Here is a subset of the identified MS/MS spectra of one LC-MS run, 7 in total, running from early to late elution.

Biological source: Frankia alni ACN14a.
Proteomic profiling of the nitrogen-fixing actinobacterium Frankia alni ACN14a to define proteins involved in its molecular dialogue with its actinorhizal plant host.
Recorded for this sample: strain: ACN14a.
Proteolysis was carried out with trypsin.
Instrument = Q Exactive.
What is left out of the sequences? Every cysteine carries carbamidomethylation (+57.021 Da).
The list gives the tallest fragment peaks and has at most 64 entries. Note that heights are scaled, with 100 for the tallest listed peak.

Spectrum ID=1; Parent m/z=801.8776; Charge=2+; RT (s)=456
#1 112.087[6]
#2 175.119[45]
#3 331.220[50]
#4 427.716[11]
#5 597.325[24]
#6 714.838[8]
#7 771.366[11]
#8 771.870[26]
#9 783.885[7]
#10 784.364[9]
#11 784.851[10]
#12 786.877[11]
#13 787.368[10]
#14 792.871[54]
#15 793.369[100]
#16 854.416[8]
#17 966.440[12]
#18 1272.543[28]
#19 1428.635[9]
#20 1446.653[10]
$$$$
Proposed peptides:
1. SSGSTSLEQEHERR (90%)
Error: +0.8 ppm | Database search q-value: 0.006 | Measured neutral mass: 1601.741 Da
What each peak is:
112.087 imm(R-NH3)
175.119 y1
331.220 y2
597.325 y4
714.838 y12++
792.871 precursor-H2O++
793.369 precursor-NH3++
854.416 y6
966.440 y7-NH3
1272.543 b12
1428.635 b13

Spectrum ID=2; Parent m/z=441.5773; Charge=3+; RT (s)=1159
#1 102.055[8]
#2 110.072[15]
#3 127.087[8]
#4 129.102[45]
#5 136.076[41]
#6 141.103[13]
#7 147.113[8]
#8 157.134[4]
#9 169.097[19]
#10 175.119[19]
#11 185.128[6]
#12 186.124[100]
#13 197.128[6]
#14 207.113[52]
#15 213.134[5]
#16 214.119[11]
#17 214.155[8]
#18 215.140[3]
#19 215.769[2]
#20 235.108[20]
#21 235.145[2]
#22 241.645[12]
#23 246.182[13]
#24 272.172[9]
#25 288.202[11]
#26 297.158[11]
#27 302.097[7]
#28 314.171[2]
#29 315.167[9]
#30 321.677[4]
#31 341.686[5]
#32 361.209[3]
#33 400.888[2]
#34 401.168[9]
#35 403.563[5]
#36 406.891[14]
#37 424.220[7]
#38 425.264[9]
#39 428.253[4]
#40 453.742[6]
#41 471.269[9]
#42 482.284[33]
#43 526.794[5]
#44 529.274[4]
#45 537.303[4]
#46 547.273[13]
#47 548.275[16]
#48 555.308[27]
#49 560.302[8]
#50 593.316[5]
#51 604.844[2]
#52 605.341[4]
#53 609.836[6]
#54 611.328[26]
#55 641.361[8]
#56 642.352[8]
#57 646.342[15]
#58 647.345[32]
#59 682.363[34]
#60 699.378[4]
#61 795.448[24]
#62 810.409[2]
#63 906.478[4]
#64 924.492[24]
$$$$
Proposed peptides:
1. NVGKELAEGHIR (99%)
Error: -0.1 ppm | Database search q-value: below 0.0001 | Measured neutral mass: 1321.710 Da
What each peak is:
102.055 imm(E)
110.072 imm(H)
157.134 int LA-CO
175.119 y1
185.128 int LA
186.124 a2
213.134 y3++
214.119 b2
241.645 y4++
288.202 y2
297.158 y5-H2O++
314.171 int ELA
315.167 int GKE
341.686 y6++
403.563 y11+++
425.264 y3
428.253 int GKEL
453.742 y8-H2O++
482.284 y4
526.794 y9++
555.308 y10++
593.316 y5-H2O
604.844 y11++
611.328 y5
641.361 b6
682.363 y6
795.448 y7
906.478 y8-H2O
924.492 y8

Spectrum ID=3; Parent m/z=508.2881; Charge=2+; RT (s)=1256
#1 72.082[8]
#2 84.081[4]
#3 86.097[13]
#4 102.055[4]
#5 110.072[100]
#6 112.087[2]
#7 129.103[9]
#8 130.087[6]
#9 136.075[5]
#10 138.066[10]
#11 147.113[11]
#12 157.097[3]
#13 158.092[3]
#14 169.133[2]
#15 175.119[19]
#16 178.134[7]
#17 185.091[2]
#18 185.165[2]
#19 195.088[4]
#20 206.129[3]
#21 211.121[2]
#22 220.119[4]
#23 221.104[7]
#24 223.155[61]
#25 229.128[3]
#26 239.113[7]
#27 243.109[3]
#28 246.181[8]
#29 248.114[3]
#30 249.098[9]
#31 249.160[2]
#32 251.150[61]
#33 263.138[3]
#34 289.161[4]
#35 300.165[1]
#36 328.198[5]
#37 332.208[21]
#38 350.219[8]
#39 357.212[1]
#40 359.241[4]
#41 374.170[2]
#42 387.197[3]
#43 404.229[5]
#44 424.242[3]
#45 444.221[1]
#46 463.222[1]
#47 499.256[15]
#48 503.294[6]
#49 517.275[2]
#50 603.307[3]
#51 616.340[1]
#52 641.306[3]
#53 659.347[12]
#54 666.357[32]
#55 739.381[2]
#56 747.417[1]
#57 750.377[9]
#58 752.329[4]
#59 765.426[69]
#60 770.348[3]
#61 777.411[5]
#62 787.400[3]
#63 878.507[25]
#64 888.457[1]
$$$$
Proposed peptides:
1. HLVYVSAAR (99%)
Error: +0.6 ppm | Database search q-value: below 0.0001 | Measured neutral mass: 1014.562 Da
What each peak is:
72.082 imm(V)
86.097 imm(L/I)
110.072 imm(H)
112.087 imm(R-NH3)
136.075 imm(Y)
158.092 y1-NH3
175.119 y1
223.155 a2
229.128 y2-NH3
251.150 b2
263.138 int VY
300.165 y3-NH3
332.208 b3-H2O
350.219 b3
387.197 y4-NH3
404.229 y4
503.294 y5
666.357 y6
747.417 y7-H2O
765.426 y7
878.507 y8

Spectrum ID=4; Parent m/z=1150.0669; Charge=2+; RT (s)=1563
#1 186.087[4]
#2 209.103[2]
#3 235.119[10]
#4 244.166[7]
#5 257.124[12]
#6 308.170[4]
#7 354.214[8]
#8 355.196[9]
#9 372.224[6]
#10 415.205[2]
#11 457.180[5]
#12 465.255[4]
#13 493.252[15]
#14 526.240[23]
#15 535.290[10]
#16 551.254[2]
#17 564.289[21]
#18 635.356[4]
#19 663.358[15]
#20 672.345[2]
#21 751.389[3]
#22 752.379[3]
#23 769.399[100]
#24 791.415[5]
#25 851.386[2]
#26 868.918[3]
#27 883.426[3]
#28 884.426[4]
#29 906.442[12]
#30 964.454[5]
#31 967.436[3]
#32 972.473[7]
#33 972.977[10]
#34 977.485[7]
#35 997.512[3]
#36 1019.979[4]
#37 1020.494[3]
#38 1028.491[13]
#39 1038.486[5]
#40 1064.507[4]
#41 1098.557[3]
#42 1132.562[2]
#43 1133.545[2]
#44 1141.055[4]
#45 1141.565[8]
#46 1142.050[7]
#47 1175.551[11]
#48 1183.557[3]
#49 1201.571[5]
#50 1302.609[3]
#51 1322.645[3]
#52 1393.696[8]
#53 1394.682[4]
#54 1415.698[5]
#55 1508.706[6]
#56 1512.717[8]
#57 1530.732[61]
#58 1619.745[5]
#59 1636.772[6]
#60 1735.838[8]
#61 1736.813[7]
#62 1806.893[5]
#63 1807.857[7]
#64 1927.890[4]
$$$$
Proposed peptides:
1. GQAVHAVQDASHTLDPHYQPK (99%)
Error: +2.2 ppm | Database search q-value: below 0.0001 | Measured neutral mass: 2298.119 Da
What each peak is:
186.087 b2
209.103 int HA
235.119 int PH
244.166 y2
257.124 b3
308.170 int AVH
354.214 y3-H2O
355.196 y3-NH3
372.224 y3
465.255 a5
493.252 b5
526.240 int PHYQ
535.290 y4
564.289 b6
663.358 b7
672.345 y5
752.379 y6-NH3
769.399 y6
791.415 b8
884.426 y7
906.442 b9
964.454 b18++
972.473 y17++
972.977 y17++ M+1
977.485 b10
997.512 y8
1019.979 b19-NH3++
1028.491 b19++
1064.507 b11
1098.557 y9
1141.055 precursor-H2O++
1141.565 precursor-H2O++ M+1
1183.557 b12-H2O
1201.571 b12
1302.609 b13
1322.645 y11
1393.696 y12
1415.698 b14
1508.706 y13
1512.717 b15-H2O
1530.732 b15
1619.745 y14-NH3
1636.772 y14
1735.838 y15
1806.893 y16
1927.890 b18

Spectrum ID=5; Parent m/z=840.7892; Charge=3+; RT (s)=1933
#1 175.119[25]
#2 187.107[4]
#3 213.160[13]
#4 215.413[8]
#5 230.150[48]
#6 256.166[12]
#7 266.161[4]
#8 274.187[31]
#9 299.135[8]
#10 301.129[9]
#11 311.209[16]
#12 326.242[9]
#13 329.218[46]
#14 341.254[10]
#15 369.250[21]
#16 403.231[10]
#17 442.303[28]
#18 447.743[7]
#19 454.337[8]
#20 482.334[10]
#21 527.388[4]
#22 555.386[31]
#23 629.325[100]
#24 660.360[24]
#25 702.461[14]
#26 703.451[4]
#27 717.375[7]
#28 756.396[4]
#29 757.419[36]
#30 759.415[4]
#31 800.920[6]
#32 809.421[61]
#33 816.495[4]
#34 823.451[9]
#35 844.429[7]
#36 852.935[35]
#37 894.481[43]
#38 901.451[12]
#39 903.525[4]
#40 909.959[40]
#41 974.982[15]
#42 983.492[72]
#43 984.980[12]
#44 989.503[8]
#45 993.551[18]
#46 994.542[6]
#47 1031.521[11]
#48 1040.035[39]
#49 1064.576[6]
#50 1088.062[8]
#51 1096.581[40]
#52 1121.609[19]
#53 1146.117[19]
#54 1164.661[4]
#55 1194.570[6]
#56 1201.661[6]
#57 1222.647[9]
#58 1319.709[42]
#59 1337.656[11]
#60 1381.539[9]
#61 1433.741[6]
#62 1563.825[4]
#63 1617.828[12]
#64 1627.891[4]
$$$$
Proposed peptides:
1. TKVLLFNSPSNPTGAVHKPEEVR (99%)
Error: -1.5 ppm | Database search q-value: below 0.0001 | Measured neutral mass: 2519.346 Da
What each peak is:
175.119 y1
213.160 int VL
230.150 b2
266.161 int HK
274.187 y2
299.135 int NSP
311.209 b3-H2O
326.242 int VLL
329.218 b3
341.254 int KVL
403.231 y3
442.303 b4
447.743 y7++
454.337 int KVLL
527.388 a5
555.386 b5
629.325 y5
660.360 y12++
702.461 b6
717.375 y13++
757.419 y6
809.421 y15++
816.495 b7
844.429 y16-NH3++
852.935 y16++
894.481 y7
901.451 y17-NH3++
903.525 b8
909.959 y17++
974.982 y18-NH3++
983.492 y18++
993.551 y8
1031.521 y19-NH3++
1040.035 y19++
1064.576 y9
1088.062 y20-NH3++
1096.581 y20++
1121.609 y10
1146.117 y21++
1201.661 b11
1222.647 y11
1319.709 y12
1433.741 y13
1617.828 y15

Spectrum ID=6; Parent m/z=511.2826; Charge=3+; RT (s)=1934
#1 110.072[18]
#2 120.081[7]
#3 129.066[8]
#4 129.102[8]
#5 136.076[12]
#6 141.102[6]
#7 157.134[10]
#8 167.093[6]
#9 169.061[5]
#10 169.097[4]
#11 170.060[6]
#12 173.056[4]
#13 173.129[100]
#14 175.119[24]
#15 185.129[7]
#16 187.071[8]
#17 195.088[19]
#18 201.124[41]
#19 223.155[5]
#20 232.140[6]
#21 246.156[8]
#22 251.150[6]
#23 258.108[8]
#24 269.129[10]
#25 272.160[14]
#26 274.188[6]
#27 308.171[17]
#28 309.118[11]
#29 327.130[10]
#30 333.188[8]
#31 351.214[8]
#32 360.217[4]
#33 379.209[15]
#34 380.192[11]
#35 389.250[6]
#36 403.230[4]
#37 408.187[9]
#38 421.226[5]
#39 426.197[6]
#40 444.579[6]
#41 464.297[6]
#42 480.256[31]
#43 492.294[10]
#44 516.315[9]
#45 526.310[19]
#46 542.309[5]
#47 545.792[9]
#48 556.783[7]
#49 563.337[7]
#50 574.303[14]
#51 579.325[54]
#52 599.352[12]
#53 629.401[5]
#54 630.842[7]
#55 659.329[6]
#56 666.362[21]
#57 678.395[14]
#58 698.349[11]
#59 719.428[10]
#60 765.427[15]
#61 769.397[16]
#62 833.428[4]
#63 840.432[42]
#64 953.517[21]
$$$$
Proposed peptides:
1. SLALGHLAAGDHTLR (99%)
Error: -0.5 ppm | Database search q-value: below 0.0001 | Measured neutral mass: 1530.826 Da
What each peak is:
110.072 imm(H)
129.066 int AG
157.134 int LA-CO
167.093 int GH-CO
173.056 int GD
173.129 a2
175.119 y1
185.129 int LA
195.088 int GH
201.124 b2
223.155 int HL-CO
251.150 int HL
272.160 b3
308.171 int LGH
379.209 int ALGH
389.250 y3
444.579 y13+++
526.310 y4
545.792 y10++
574.303 y11++
579.325 b6
630.842 y12++
666.362 y13++
769.397 y7
840.432 y8
953.517 y9
Likely interfering peptide: EGASVVFTGR (2+), giving b2 187.071, y2 232.140, b3 258.108, y3 333.188, y4 480.256, y6 678.395, y7 765.427

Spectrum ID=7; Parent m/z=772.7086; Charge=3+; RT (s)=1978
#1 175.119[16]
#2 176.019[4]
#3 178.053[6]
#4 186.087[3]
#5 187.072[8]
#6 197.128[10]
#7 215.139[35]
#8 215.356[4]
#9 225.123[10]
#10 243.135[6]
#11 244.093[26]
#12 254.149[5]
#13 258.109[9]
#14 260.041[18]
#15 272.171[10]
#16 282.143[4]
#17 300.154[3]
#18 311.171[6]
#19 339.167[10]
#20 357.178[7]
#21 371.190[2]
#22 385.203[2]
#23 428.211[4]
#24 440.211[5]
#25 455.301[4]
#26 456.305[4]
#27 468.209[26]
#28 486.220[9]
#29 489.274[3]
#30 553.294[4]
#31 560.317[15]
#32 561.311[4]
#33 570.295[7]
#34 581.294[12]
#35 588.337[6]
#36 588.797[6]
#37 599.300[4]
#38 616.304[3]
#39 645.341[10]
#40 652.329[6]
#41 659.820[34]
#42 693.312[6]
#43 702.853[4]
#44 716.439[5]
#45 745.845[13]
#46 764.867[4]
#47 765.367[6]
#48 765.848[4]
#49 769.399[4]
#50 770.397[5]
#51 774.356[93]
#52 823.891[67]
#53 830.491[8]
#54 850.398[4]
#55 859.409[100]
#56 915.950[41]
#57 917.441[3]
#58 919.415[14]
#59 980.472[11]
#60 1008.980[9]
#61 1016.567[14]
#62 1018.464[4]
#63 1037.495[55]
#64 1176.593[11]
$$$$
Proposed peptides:
1. ELGGEIAVGGDSGRVPESAGSSER (99%)
Error: +2.2 ppm | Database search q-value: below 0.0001 | Measured neutral mass: 2315.104 Da
What each peak is:
175.119 y1
187.072 int GE
197.128 int VP
215.139 a2
225.123 b2-H2O
243.135 b2
244.093 int GGE
282.143 b3-H2O
300.154 b3
339.167 b4-H2O
357.178 b4
371.190 int GEIA
468.209 b5-H2O
486.220 b5
581.294 b6-H2O
599.300 b6
616.304 y12++
652.329 b7-H2O
659.820 y13++
693.312 y7
745.845 y15++
765.848 y16-NH3++
769.399 b8
774.356 y16++
823.891 y17++
850.398 y18-H2O++
859.409 y18++
915.950 y19++
919.415 y9
980.472 y20++
1008.980 y21++
1037.495 y22++